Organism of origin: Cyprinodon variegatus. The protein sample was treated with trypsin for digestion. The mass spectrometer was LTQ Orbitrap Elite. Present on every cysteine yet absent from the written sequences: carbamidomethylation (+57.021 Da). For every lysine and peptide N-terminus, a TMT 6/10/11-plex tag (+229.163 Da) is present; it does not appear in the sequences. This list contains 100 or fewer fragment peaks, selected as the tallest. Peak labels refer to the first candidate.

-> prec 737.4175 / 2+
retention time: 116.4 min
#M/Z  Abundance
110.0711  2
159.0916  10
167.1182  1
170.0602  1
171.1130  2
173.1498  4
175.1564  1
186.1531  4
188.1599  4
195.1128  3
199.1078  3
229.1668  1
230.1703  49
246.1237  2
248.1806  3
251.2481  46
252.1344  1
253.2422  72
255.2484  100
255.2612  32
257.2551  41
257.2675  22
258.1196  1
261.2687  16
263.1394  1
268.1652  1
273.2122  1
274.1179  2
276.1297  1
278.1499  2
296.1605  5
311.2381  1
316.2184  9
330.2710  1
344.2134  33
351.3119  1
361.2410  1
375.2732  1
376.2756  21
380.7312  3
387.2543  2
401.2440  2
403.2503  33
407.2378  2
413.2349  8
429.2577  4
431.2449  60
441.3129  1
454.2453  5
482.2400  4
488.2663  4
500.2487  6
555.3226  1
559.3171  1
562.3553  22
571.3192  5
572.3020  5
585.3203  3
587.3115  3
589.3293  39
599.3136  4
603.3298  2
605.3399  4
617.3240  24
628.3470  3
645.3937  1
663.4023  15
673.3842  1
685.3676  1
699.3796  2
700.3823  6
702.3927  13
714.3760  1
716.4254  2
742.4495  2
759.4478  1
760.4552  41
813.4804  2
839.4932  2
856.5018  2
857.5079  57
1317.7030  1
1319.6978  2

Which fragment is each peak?
159.0916: immonium W
167.1182: int(PP-CO)
171.1130: int(PT-CO)
195.1128: int(PP)
199.1078: int(PT)
230.1703: intact tag
246.1237: int(SW-CO)
274.1179: int(SW)
278.1499: int(PPT-H2O)
296.1605: int(PPT)
316.2184: a1
344.2134: b1
376.2756: y1
380.7312: y4^2+
403.2503: a2
413.2349: b2-H2O
429.2577: y5^2+
431.2449: b2
482.2400: int(WPPT)
562.3553: y2
589.3293: a3
599.3136: b3-H2O
617.3240: b3
645.3937: y3-H2O
663.4023: y3
714.3760: b4
742.4495: y4-H2O
760.4552: y4
839.4932: y5-H2O
857.5079: y5

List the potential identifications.
#1 NSWPPTWK, 0.99

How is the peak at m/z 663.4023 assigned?
The ion y3 accounts for m/z 663.4023: the last 3 residues (TWK), charge 1+.

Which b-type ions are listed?
b1, b2, b3 and b4.